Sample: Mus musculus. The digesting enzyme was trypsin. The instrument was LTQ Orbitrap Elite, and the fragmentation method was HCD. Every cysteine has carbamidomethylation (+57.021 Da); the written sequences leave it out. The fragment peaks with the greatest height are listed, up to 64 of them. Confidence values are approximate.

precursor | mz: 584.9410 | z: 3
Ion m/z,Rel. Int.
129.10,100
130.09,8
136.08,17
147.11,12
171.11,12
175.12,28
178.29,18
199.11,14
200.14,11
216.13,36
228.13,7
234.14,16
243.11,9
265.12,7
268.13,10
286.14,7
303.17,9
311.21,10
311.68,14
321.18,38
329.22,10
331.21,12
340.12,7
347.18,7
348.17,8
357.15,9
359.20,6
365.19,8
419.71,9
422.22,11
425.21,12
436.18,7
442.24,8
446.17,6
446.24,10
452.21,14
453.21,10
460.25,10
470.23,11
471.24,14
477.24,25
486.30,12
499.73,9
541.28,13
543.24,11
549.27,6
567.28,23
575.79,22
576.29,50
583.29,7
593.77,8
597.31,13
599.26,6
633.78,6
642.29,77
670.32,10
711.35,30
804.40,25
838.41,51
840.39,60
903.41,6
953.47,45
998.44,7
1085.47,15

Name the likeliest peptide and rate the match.
GGQNLPTSCPASHSSPR (high)

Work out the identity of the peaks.
y(12)++ 642.29
y(8)+ 838.41
y(1)+ 175.12
b(6)+ 567.28
y(10)+ 1085.47
b(5)+ 470.23
y(10)++ 543.24
y(6)+ 670.32
b(5)-NH3+ 453.21
y(4)+ 446.24
internal PTS-H2O 268.13
b(4)+ 357.15
y(9)++ 499.73
b(3)+ 243.11
y(8)++ 419.71
y(11)++ 593.77
a(5)+ 442.24
b(4)-NH3+ 340.12
y(9)+ 998.44
y(5)+ 583.29
internal PTS 286.14
b(6)-H2O+ 549.27
internal PTSC 446.17
y(3)+ 359.20
y(12)-NH3++ 633.78

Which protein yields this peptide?
Centrosomal protein of 41 kDa (Cep41, Q99NF3), residues 344 to 360.

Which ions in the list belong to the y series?
y1, y3, y4, y5, y6, y8, y9, y10, y11 and y12.

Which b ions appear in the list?
b3, b4, b5 and b6.